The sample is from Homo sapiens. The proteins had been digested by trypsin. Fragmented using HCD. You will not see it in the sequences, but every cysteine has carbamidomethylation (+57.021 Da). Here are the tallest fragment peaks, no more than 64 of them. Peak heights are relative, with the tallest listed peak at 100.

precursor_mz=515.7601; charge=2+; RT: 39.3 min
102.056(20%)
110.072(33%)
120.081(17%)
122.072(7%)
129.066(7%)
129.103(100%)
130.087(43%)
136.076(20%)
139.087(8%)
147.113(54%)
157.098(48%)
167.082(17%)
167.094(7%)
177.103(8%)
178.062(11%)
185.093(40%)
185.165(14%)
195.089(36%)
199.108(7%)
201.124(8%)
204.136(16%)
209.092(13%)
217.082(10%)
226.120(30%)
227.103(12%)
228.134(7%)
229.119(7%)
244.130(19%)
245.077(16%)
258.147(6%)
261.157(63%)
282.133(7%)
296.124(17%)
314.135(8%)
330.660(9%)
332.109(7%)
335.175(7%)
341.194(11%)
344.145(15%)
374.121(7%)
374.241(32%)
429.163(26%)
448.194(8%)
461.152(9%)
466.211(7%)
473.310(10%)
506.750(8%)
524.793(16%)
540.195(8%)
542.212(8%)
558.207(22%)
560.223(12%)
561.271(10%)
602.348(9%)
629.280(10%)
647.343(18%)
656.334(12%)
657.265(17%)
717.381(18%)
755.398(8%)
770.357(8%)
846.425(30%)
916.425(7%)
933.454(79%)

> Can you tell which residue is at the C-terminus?
K, that is, lysine.

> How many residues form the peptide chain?
The peptide is 9 residues long.

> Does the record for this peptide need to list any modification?
Negative.

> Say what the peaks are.
imm E = 102.056, y1-H2O = 129.103, y1-NH3 = 130.087, y1 = 147.113, a2 = 157.098, b2-H2O = 167.082, b2 = 185.093, internal EV-CO = 201.124, internal SE = 217.082, internal LN = 228.134, internal EV = 229.119, y2-NH3 = 244.130, internal ED = 245.077, y2 = 261.157, b3-H2O = 296.124, b3 = 314.135, internal SED = 332.109, internal DEV = 344.145, internal EDE = 374.121, y3 = 374.241, b4 = 429.163, internal SEDE = 461.152, y4 = 473.310, prec-H2O(2+) = 506.750, b5-H2O = 540.195, b5 = 558.207, y5 = 602.348, y6 = 717.381, b7 = 770.357, y7 = 846.425, y8-NH3 = 916.425, y8 = 933.454

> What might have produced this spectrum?
PSEDEVLNK, probability 0.99

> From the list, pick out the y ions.
y1, y2, y3, y4, y5, y6, y7 and y8.

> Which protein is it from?
EH domain-binding protein 1 (EHBP1, Q8NDI1), residues 1057 to 1065.

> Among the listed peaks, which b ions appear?
b2, b3, b4, b5 and b7.

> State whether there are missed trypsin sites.
The peptide contains none.